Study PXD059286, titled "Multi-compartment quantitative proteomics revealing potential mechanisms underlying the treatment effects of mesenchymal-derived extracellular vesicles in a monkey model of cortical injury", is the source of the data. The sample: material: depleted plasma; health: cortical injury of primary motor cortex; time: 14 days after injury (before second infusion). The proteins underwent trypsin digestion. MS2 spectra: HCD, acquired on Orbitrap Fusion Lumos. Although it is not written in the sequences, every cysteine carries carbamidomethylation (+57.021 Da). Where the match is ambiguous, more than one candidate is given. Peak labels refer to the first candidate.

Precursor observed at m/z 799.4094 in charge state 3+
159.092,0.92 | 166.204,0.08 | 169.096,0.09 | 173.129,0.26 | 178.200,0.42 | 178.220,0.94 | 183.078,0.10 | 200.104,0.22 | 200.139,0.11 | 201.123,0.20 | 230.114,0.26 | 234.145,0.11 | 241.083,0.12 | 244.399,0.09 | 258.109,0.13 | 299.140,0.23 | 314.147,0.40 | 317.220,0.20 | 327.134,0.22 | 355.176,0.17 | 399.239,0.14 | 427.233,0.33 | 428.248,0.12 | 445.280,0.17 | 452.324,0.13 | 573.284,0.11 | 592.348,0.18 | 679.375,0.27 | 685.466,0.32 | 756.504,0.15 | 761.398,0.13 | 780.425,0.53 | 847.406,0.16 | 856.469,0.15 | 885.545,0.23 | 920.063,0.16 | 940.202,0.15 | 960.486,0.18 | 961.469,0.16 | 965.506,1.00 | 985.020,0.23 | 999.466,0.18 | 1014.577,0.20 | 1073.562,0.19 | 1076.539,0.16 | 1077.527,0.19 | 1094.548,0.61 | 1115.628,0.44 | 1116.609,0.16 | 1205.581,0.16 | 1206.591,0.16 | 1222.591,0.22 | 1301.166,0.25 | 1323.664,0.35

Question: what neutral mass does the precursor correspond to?
2395.206 Da [(m/z − 1.00728) × 3].

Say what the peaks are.
317.220: y3, 445.280: y4, 592.348: y5, 679.375: y6, 780.425: y7, 965.506: y9, 1094.548: y10, 1222.591: y11, 1323.664: y12, 200.104: b2, 314.147: b3, 427.233: b4, 847.406: b7, 960.486: b8, 1073.562: b9, 428.248: y4-NH3, 1076.539: y10-H2O, 1077.527: y10-NH3, 1205.581: y11-NH3, 183.078: b2-NH3, 399.239: a4, 230.114: internal TQ, 258.109: internal QE, 1206.591: y11-NH3 M+1

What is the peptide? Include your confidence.
AQNLYQELLTQEGQTSFQGLK [almost certain, 99%]

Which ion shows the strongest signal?
m/z 965.506: y9, the last 9 residues (GQTSFQGLK), charge 1+.

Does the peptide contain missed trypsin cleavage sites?
Zero.

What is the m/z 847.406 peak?
The identity of the m/z 847.406 peak is b7: the first 7 residues (AQNLYQE), charge 1+.

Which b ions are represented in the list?
b2, b3, b4, b7, b8 and b9.